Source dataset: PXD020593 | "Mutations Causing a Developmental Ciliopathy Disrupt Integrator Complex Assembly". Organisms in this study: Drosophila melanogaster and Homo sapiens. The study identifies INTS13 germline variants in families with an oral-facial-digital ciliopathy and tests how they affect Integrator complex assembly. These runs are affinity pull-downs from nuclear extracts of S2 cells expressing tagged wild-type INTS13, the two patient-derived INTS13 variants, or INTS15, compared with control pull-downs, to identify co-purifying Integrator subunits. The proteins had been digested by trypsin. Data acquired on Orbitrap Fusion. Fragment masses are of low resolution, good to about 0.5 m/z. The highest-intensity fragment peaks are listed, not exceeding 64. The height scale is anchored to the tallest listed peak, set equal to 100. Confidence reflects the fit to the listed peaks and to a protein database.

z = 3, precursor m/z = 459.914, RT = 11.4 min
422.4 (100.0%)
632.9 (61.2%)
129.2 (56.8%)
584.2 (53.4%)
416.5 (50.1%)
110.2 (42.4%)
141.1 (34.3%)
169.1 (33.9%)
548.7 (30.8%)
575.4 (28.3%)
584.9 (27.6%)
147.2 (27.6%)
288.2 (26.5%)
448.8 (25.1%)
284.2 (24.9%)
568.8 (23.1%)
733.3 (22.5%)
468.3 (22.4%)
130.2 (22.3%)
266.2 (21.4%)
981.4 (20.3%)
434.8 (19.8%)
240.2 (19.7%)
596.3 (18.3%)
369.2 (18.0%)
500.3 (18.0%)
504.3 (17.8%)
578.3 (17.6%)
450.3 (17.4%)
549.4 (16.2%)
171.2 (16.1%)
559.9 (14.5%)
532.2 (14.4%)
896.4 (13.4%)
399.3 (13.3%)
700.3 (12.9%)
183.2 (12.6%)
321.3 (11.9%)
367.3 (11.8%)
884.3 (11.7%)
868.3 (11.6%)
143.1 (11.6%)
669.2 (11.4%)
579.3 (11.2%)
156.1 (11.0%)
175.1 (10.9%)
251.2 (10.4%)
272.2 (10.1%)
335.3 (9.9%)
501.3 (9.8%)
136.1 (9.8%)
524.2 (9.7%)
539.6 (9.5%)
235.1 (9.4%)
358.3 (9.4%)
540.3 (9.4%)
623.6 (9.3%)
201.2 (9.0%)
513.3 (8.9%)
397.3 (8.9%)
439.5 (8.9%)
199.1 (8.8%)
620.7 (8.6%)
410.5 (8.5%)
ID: IPAAEYHQALHK [high, 99%]
Chemical formula: C63H96N18O17; Calculated monoisotopic mass: 1376.7201 Da; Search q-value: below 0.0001; From protein: Integrator complex subunit 1 (IntS1, Q9W1C5); Protein positions: 583-594; Precursor neutral mass: 1376.720 Da
Fragment annotation: 147.2 = y1, 284.2 = y2, 397.3 = y3, 468.3 = y4, 596.3 = y5, 733.3 = y6, 367.3 = y6(2+), 896.4 = y7, 448.8 = y7(2+), 513.3 = y8(2+), 548.7 = y9(2+), 584.2 = y10(2+), 632.9 = y11(2+), 422.4 = y11(3+), 981.4 = b9, 129.2 = y1-18, 266.2 = y2-18, 450.3 = y4-18, 578.3 = y5-18, 183.2 = a2, 110.2 = imm. H, 136.1 = imm. Y